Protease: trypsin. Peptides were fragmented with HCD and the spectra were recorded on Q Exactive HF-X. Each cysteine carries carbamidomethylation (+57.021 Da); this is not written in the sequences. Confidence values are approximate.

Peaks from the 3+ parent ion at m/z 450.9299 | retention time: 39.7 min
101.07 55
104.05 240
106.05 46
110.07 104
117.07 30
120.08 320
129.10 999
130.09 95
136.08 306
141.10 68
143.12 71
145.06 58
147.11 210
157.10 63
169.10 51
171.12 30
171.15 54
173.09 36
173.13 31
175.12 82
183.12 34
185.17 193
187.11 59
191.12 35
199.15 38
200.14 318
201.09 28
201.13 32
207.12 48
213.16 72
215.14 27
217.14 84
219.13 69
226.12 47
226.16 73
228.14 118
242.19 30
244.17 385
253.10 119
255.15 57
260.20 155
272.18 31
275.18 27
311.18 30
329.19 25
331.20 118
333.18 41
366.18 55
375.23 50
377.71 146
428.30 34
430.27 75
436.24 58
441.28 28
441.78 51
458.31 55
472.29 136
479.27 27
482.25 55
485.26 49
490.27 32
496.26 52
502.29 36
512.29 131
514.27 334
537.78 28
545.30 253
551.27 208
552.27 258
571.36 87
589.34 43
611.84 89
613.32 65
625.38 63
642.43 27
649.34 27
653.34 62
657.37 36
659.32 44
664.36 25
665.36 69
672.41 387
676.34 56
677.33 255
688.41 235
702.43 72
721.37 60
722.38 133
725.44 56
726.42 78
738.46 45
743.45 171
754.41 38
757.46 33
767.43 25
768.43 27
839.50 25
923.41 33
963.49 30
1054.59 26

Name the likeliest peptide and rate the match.
* KPAGMQLIHDLK (0.99)

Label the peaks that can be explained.
y1 at 147.11 | y2 at 260.20 | y3 at 375.23 | y4 at 512.29 | y5 at 625.38 | y6 at 738.46 | y9 at 1054.59 | y11++ at 611.84 | b2 at 226.16 | b5 at 485.26 | b6 at 613.32 | b8 at 839.50 | y1-H2O at 129.10 | y1-NH3 at 130.09 | y2-H2O at 242.19 | b4-NH3++ at 169.10 | b10-NH3++ at 537.78 | immonium Q at 101.07 | immonium M at 104.05 | immonium H at 110.07
Probably mixed in: ERLDYMDVSPK, 3+, precursor 451.56. Ions: y2 at 244.17 | y3 at 331.20 | y4 at 430.27 | b4 at 514.27 | y5 at 545.30 | y6 at 676.34 | b5 at 677.33 | b7 at 923.41